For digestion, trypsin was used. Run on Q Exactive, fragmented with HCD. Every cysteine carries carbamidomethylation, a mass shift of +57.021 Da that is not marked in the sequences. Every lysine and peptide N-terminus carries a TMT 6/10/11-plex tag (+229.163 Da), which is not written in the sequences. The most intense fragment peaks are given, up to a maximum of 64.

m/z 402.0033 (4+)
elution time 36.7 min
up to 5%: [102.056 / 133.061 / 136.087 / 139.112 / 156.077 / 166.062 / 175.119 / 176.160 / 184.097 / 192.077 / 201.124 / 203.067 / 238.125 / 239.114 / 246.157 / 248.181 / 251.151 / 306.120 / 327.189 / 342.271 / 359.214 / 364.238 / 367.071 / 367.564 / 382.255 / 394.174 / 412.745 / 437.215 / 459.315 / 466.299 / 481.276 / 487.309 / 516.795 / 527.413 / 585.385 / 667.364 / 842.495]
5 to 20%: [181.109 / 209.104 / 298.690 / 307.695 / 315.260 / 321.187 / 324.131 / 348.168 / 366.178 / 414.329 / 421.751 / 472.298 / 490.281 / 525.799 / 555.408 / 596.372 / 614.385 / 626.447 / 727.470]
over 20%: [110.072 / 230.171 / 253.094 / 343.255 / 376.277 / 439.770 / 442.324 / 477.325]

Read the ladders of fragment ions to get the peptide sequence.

Precursor: m/z 402.0033; charge: 4+; neutral mass: 1603.984 Da.

The y ions, taken from the C-terminus, build up from water plus a proton (19.018):
y1 376.277: +357.259 = K(+229.16)
y2 477.325: +101.048 = T
y3 614.385: +137.060 = H
y4 727.470: +113.085 = L/I
y5 842.495: +115.025 = D
Going from the last y ion to the whole peptide (MH+): 762.50 = residues not identified by this step

b ions: N-terminus first, starting mass one proton (1.007):
b1 343.255: +342.248 = L/I with the terminal +229.16
b2 442.324: +99.069 = V
b3 555.408: +113.084 = L/I
b4 626.447: +71.039 = A

Joining the ladders at b 626.447 and y 842.495: 137.06 = H

It matches IVIAHDIHTK, which is 1603.982 Da by calculation. Telling L from I takes more than these masses.

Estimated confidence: very strong, 99%
Peak labels:
- 110.072: immonium H
- 181.109: int. AH-CO
- 209.104: int. AH
- 230.171: intact tag
- 239.114: int. HT
- 251.151: int. IH
- 253.094: int. HD
- 298.690: y(3)-H2O^2+
- 307.695: y(3)^2+
- 315.260: a(1)
- 324.131: int. AHD
- 327.189: y(6)^3+
- 343.255: b(1)
- 364.238: y(4)^2+
- 366.178: int. HDI
- 376.277: y(1)
- 382.255: b(5)^2+
- 412.745: y(5)-H2O^2+
- 414.329: a(2)
- 421.751: y(5)^2+
- 437.215: int. IAHD
- 439.770: b(6)^2+
- 442.324: b(2)
- 459.315: y(2)-H2O
- 477.325: y(2)
- 481.276: y(6)-H2O^2+
- 487.309: b(7)-H2O^2+
- 490.281: y(6)^2+
- 516.795: y(7)-H2O^2+
- 525.799: y(7)^2+
- 527.413: a(3)
- 555.408: b(3)
- 596.372: y(3)-H2O
- 614.385: y(3)
- 626.447: b(4)
- 727.470: y(4)
- 842.495: y(5)